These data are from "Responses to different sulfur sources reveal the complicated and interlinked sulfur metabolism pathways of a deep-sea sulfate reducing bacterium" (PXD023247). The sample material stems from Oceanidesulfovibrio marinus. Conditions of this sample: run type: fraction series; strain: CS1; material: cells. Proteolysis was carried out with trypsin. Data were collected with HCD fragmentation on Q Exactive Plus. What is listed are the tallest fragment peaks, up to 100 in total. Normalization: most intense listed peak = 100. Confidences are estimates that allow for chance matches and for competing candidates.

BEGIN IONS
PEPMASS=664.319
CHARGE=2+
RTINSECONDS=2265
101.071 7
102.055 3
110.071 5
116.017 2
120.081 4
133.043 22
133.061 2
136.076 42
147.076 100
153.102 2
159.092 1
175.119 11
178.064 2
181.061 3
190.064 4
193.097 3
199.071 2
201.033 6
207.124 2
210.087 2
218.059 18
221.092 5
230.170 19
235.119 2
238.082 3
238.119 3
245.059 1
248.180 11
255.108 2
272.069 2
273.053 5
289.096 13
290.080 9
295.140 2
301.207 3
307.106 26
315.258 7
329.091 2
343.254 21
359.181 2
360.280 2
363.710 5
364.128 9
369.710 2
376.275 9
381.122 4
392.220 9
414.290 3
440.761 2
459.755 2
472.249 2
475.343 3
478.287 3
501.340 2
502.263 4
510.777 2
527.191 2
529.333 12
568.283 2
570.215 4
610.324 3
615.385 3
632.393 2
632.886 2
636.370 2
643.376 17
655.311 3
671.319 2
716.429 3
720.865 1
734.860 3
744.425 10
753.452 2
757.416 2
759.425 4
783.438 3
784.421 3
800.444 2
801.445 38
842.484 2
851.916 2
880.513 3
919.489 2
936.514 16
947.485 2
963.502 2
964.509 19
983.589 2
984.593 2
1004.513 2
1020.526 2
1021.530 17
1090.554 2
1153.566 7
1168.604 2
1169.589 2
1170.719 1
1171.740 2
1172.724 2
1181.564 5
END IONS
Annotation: {"immonium Q": 101.071, "immonium C(cam)": 133.043, "immonium Y": 136.076, "y1": 147.076, "immonium W": 159.092, "internal-GC[+57.0215]-CO": 190.064, "internal-GY-CO": 193.097, "internal-GC[+57.0215]": 218.059, "internal-GY": 221.092, "intact tag": 230.170, "y2-H2O": 289.096, "y2-NH3": 290.080, "y2": 307.106, "a1": 315.258, "b1": 343.254, "y3": 364.128, "internal-YGC[+57.0215]": 381.122, "a2": 501.340, "y4": 527.191, "b2": 529.333, "a3": 615.385, "b3": 643.376, "prec-H2O^2": 655.311, "a4": 716.429, "b4": 744.425, "b5-H2O": 783.438, "b5-NH3": 784.421, "b5": 801.445, "a6": 936.514, "b6-NH3": 947.485, "b6": 964.509, "b7": 1021.530, "a8": 1153.566, "b8": 1181.564}
Candidate: [+229.1629]-LWNTGYGC[+57.0215]Q (almost certain, 99%)
Modifications: a TMT 6/10/11-plex tag on the N-terminus and carbamidomethylation on C8
Formula: C56[13C]4H87N14[15N]O17S
Share of listed intensity explained: 71%
Bond coverage: 8 of 8
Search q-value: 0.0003
Specificity: one end was not made by the enzyme
Order not shown by the fragments: none